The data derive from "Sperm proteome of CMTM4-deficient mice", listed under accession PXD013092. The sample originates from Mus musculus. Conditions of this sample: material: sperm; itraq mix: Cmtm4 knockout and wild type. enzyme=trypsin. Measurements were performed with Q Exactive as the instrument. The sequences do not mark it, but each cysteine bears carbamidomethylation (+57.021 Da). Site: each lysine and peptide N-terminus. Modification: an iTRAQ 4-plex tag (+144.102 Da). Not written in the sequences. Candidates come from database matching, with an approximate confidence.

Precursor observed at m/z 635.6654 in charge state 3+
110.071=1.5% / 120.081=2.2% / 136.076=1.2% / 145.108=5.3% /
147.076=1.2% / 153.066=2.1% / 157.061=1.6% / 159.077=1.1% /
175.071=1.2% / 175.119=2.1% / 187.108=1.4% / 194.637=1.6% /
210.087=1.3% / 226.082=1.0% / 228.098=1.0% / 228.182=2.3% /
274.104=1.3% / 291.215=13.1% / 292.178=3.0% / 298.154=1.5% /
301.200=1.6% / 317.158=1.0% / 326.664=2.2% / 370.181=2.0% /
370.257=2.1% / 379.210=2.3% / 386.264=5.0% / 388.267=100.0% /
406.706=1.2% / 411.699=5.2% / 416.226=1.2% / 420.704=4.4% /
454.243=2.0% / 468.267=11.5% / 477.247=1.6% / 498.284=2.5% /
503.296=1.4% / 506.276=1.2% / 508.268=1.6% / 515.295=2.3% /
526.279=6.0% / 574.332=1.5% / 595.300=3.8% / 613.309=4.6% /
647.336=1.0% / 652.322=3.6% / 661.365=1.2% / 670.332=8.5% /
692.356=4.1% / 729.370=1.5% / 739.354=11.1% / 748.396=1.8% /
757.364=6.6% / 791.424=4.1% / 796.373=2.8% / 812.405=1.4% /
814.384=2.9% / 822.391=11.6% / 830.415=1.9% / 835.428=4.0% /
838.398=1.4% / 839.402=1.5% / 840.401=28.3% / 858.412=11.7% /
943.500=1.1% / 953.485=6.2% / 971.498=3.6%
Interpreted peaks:
  291.215 y1 +K
  388.267 y2 +P
  194.637 y2++
  503.296 y3 +D
  574.332 y4 +A
  661.365 y5 +S
  748.396 y6 +S
  835.428 y7 +S
  292.178 b1 +F
  379.210 b2 +S
  526.279 b3 +F
  613.309 b4 +S
  670.332 b5 +G
  757.364 b6 +S
  858.412 b7 +T
  971.498 b8 +L
  370.257 y2-H2O
  508.268 b3-H2O
  595.300 b4-H2O
  652.322 b5-H2O
  739.354 b6-H2O
  840.401 b7-H2O
  953.485 b8-H2O
  498.284 a3
  729.370 a6
  830.415 a7
  943.500 a8
  147.076 int(SS-CO)
  157.061 int(SS-H2O)
  159.077 int(SA)
  175.071 int(SS)
  187.108 int(VS)
  274.104 int(SAD)
  120.081 imm. F
  145.108 intact tag
Top hit: FSFSGSTLVSSSADPK
ID confidence: 99%
Modified residues: only the fixed ones | Monoisotopic mass: 1903.9771 Da | Intensity explained: 74% | Bonds covered: 15 of 15 | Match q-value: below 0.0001 | From protein: Neutral alpha-glucosidase AB (Ganab, Q8BHN3) | Position in protein: 865-880 | Organism: Mus musculus